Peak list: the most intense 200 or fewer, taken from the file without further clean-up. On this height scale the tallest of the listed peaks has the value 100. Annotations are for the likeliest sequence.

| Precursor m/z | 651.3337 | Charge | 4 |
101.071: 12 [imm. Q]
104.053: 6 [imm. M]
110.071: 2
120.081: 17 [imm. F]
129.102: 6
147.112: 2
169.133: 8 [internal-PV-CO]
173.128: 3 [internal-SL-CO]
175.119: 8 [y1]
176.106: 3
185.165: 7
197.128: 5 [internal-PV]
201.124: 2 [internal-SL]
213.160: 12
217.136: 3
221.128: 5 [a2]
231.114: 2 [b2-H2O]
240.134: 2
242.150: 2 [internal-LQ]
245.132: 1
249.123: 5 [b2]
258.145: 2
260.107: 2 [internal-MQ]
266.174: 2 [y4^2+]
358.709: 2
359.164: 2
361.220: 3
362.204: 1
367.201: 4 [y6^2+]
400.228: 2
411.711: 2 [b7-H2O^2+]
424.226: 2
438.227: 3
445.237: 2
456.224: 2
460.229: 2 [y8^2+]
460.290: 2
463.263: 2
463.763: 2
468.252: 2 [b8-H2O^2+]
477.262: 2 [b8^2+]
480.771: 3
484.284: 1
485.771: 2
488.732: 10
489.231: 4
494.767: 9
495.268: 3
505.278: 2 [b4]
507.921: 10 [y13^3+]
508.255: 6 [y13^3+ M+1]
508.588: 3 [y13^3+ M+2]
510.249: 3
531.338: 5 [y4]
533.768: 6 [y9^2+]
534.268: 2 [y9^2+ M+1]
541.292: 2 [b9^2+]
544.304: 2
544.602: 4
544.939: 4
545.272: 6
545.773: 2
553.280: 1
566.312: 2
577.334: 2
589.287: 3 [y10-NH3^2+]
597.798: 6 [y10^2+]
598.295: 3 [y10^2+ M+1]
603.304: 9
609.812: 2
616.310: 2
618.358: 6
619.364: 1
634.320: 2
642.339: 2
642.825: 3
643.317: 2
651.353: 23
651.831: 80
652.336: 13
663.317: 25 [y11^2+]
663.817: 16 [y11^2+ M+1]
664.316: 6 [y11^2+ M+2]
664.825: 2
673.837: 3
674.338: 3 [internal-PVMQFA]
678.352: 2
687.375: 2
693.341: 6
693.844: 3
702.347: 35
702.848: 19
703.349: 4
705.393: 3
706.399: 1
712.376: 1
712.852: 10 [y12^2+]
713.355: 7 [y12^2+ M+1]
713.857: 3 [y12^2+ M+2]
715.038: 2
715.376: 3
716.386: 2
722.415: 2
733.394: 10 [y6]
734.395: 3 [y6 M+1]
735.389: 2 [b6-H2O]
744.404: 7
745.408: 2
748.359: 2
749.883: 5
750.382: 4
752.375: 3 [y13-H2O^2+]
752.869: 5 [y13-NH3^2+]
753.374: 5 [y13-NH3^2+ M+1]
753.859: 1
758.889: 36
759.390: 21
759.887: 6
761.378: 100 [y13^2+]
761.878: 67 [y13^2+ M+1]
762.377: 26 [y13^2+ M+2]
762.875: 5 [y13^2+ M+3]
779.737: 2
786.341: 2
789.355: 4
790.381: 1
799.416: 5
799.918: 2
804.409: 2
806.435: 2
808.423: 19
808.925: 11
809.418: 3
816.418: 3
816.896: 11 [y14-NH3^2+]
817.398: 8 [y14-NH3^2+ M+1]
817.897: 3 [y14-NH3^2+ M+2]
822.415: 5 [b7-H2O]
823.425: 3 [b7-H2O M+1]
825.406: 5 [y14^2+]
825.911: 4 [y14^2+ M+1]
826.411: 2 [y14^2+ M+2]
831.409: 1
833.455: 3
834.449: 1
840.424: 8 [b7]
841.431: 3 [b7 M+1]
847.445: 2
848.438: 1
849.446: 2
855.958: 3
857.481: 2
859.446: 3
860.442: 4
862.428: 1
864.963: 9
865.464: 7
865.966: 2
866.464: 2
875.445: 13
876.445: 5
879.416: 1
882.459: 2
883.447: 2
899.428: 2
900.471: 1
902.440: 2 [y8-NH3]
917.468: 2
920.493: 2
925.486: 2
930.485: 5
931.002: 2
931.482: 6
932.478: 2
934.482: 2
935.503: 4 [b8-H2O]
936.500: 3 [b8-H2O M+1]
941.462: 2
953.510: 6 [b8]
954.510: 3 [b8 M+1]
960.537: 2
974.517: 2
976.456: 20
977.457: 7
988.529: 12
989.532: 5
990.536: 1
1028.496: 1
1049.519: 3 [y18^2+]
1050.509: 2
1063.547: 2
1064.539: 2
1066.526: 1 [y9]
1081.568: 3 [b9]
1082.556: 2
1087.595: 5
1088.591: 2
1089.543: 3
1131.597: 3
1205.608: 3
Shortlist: {"FTQKFTSLQPVMQFADSDSLRR": "high"}
Modified residues: none; Chemical formula: C115H180N32O35S; Error: +1.8 ppm; Backbone bonds with an ion: 13 of 21; Residues the ladder does not order: F1-T2, Q3-K4, F5-S7, A15-D16, S17-D18, S19-R21
Probable second peptide in the scan: LDRVPYMLVLGQREAEDGTVSVR [z=4] - y3 361.22, y4 460.29, y6 618.36, b6 744.40, y8 862.43, b7 875.45, b8 988.53, b9 1087.60

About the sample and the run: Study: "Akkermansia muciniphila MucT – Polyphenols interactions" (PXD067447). Material from Akkermansia muciniphila ATCC BAA-835 was analysed. Experimental condition: strain: MucT (ATCC BAA-835); material: cells; medium: basal medium; treatment: vehicle control; time: 21 h. For digestion, trypsin was used. Note that the data were acquired on Orbitrap Exploris 480 with HCD fragmentation.